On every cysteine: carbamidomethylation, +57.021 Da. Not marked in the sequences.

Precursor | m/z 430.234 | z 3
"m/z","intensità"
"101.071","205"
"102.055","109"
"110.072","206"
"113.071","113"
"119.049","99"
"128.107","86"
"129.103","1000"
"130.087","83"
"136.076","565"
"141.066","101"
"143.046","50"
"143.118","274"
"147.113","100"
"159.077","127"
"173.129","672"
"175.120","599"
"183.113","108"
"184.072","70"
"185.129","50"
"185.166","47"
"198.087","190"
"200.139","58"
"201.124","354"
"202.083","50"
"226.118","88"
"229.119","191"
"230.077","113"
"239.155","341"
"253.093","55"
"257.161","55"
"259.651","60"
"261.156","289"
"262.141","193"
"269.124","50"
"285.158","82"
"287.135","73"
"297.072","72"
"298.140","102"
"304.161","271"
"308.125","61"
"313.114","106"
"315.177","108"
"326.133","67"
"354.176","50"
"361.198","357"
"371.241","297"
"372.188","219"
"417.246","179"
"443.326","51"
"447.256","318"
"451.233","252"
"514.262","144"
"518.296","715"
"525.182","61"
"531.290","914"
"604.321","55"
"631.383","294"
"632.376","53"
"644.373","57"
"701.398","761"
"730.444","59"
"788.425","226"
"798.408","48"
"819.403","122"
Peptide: NDTVEVIAGKDK
ID confidence: probable, 90%
Mods: none; Molecular formula: C54H93N15O21; Calculated monoisotopic mass: 1287.6670 Da; Share of listed intensity explained: 25%; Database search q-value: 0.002; Precursor neutral mass: 1287.680 Da; Residues the ladder does not order: N1-D2, T3-E5, G9-K10
Peak assignments: y1-H2O (129.10), y5 (518.30), y4 (447.26), y6 (631.38), y2 (262.14), b2 (230.08), imm. E (102.06), b3-H2O (313.11), y1 (147.11), y1-NH3 (130.09), y5^2+ (259.65), y7 (730.44), a2 (202.08)

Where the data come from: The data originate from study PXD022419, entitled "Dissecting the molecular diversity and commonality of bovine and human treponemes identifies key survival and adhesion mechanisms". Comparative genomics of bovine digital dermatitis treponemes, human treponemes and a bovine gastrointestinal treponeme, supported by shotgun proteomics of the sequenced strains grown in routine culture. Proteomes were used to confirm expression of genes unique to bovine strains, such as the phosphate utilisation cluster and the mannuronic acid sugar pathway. Sample details: material: cell pellet. Proteolysis was carried out with trypsin. Which instrument? Q Exactive.